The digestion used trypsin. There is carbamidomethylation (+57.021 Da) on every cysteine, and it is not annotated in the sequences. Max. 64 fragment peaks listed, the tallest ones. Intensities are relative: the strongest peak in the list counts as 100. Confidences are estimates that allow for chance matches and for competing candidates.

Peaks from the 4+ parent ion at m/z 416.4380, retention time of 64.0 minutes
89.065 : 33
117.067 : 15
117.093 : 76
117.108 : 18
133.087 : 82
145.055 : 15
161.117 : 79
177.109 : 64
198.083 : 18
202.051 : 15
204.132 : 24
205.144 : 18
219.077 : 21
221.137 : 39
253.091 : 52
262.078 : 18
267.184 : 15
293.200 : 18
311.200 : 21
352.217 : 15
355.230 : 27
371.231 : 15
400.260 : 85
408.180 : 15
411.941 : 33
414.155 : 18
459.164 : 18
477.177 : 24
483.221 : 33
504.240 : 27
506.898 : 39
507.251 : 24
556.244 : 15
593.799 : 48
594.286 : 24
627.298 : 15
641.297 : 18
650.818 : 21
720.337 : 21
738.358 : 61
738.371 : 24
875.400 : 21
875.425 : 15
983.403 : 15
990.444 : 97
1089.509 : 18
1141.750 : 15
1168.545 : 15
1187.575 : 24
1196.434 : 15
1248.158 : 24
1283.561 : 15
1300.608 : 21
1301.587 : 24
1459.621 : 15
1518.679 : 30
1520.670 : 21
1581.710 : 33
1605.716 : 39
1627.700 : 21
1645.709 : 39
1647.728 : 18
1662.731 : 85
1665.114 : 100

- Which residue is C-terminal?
  Lysine [K].

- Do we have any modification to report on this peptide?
  Yes, as follows: oxidation on M4.

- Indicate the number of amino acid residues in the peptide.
  It has 17 residues.

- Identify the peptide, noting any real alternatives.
  #1 GSAM(ox)NPVDHPHGGGEGK	very high

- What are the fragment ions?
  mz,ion
117.07,a2
198.08,b3-H2O
204.13,y2
411.94,parent-H2O++++
459.16,b5-H2O
477.18,b5
483.22,y14+++
504.24,y6
506.90,y15+++
593.80,y12++
641.30,y7
650.82,y13++
720.34,y8-H2O
738.36,y8
875.40,y9
990.44,y10
1089.51,y11
1168.55,y12-H2O
1283.56,y13-NH3
1300.61,y13
1459.62,b15
1518.68,y15
1605.72,y16
1662.73,parent